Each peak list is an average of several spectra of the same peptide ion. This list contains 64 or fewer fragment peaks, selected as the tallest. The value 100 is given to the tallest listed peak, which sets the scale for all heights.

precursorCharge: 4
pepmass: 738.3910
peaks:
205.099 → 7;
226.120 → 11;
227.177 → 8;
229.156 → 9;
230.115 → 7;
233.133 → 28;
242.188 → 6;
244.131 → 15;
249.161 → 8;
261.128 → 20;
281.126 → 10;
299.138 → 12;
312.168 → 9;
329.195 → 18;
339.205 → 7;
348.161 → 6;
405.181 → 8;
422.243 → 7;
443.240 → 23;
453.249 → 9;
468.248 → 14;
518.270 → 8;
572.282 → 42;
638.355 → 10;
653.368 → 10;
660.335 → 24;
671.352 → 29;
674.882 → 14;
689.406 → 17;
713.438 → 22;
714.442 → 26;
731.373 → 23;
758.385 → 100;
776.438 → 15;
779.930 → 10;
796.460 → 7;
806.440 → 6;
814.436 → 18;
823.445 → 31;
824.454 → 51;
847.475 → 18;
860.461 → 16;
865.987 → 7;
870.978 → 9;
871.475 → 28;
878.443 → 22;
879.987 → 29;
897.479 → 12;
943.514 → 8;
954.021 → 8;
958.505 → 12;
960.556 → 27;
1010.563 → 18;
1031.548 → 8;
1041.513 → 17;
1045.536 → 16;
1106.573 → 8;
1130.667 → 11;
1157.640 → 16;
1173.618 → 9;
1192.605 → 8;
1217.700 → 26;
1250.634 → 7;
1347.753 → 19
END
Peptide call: IKTFDNRPLYVPNSLFSSISVENPGR, 99%
PTMs: none; Molecular formula: C133H208N36O40; Bond coverage: 14 of 25
Assigned peaks: 242.188: b2, 281.126: internal PNS-H2O, 299.138: internal PNS, 312.168: y3-NH3, 329.195: y3, 443.240: y4, 572.282: y5, 671.352: y6, 758.385: y7, 779.930: b13(2+), 814.436: b14-H2O(2+), 823.445: b14(2+), 870.978: b15-H2O(2+), 871.475: y8, 879.987: b15(2+), 958.505: y9, 1031.548: b18-H2O(2+), 1045.536: y10, 1173.618: y21(2+), 1192.605: y11, 1347.753: b11

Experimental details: The sample is from Escherichia coli. Fragmentation used: HCD.